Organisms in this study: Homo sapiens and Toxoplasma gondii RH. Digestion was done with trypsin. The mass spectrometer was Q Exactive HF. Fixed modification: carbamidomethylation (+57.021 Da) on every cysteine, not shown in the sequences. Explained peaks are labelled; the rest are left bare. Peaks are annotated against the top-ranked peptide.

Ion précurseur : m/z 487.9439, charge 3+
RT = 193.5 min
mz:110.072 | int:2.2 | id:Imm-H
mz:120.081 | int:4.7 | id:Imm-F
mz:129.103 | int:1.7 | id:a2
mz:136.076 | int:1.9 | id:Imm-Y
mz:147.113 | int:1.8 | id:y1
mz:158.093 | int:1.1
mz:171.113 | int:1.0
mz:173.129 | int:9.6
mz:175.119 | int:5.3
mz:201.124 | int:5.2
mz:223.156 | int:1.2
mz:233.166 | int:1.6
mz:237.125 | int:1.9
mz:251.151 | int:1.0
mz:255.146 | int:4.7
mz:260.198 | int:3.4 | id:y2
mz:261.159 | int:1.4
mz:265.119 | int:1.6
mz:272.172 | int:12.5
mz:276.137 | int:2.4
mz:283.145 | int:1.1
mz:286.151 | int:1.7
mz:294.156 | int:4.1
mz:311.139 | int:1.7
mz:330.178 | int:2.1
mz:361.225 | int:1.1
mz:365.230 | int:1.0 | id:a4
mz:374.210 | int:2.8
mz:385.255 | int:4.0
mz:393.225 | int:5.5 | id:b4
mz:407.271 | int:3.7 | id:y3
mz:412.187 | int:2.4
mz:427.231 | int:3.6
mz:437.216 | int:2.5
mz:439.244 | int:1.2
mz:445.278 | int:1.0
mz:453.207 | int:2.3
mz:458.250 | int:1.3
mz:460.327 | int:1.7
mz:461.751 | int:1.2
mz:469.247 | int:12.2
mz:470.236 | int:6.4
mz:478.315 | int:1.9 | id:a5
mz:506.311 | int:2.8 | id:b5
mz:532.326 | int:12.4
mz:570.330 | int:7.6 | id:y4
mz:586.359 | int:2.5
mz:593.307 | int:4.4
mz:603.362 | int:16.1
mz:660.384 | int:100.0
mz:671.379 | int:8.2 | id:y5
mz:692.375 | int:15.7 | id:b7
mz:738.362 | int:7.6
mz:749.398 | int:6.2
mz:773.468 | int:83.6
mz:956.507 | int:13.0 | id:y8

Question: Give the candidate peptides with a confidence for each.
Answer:
#1 VGVHIADVTYFLK (prob. 0.98)
Likely co-fragmented peptide: SLLGAFIPR (2+, m/z 487.30): y1 175.119, b2 201.124, y2 272.172, y3 385.255, y4 532.326, y5 603.362, y6 660.384, y7 773.468